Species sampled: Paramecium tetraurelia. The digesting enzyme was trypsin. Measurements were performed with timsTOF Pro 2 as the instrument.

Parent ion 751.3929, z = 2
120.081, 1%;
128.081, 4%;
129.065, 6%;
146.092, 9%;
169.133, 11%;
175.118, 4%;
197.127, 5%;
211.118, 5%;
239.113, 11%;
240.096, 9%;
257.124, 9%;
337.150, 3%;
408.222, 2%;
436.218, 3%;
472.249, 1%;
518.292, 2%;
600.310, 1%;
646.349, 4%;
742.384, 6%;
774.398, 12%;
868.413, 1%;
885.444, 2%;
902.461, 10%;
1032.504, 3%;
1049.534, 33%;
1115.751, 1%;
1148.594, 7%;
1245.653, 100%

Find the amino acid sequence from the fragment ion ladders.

The 2+ precursor ion, m/z 751.3929, has neutral mass 1500.771 Da.

y series read C-terminus first; origin at water plus a proton (19.018):
y1 175.118: +156.100 = R
y ion 518.292: +343.174 = a gap that this step does not resolve
y ion 646.349: +128.057 = Q
y ion 774.398: +128.049 = Q
y ion 902.461: +128.063 = Q
y ion 1049.534: +147.073 = F
y ion 1148.594: +99.060 = V
y ion 1245.653: +97.059 = P
What remains between the final y ion and the whole peptide (MH+)? 256.13 = a mass that would fit Q + Q

Here is the b series, read from the N-terminus and starting from a proton (1.007):
b2 257.124: +256.117 = a mass that would fit Q + Q
b ion 600.310: +343.186 = a gap that this step does not resolve

Result: [256.117]PVFQQQ[343.174]R, incomplete where a mass is shown.

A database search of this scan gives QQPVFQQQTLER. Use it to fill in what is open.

256.117 Da is QQ, whose residues add up to 256.117.
343.174 Da is TLE, whose residues add up to 343.174.
The whole peptide comes to 1500.768 Da, against 1500.771 measured.

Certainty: 0.99
Ion assignments:
  175.118 y1
  518.292 y4
  646.349 y5
  774.398 y6
  902.461 y7
  1049.534 y8
  1148.594 y9
  1245.653 y10
  257.124 b2
  600.310 b5
  885.444 y7-NH3
  1032.504 y8-NH3
  239.113 b2-H2O
  240.096 b2-NH3
  337.150 b3-NH3
  436.218 b4-NH3
  742.384 precursor-H2O²⁺
  169.133 int. PV-CO
  197.127 int. PV
  472.249 int. QPVF
  120.081 F immonium